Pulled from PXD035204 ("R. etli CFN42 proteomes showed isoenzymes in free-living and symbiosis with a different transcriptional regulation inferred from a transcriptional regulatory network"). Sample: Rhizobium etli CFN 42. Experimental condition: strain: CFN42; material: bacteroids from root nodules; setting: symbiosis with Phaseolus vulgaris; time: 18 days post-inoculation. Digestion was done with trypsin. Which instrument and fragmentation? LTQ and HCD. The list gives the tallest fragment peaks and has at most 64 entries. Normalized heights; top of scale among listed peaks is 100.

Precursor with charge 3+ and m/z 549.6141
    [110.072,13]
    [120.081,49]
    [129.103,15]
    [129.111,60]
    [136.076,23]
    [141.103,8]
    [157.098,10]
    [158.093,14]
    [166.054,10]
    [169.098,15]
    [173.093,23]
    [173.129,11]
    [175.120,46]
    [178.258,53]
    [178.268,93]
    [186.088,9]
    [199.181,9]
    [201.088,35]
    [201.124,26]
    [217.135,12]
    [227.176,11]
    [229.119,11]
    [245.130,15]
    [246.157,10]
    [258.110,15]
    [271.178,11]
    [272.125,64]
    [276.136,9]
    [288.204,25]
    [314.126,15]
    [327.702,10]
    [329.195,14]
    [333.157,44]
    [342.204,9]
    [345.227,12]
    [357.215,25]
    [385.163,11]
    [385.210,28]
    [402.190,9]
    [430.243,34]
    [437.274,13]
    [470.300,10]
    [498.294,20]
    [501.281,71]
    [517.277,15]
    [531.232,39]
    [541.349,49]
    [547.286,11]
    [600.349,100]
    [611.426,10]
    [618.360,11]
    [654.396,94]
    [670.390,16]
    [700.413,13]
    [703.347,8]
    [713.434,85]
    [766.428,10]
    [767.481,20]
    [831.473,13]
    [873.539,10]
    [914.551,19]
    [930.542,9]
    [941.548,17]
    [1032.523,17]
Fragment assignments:
- y1, 175.120
- y2, 246.157
- y3, 345.227
- y5, 541.349
- y5 2+, 271.178
- y6, 670.390
- y10, 1032.523
- b2, 201.088
- b3, 272.125
- y1-NH3, 158.093
- a2, 173.093
- immonium F, 120.081
Top candidate: AEAPFVGTGM[+15.9949]EPVVAR, 99%
Modified residues: oxidation on M10
Chemical formula: C72H115N19O23S
Monoisotopic mass: 1645.8134 Da
Mass error: +4.3 ppm
Share of listed intensity explained: 22%
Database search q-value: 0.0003
Protein: DNA-directed RNA polymerase subunit beta (rpoB, Q2K9M4)
Position in protein: 705-720
Protein's organism: Rhizobium etli
Neutral mass: 1645.820 Da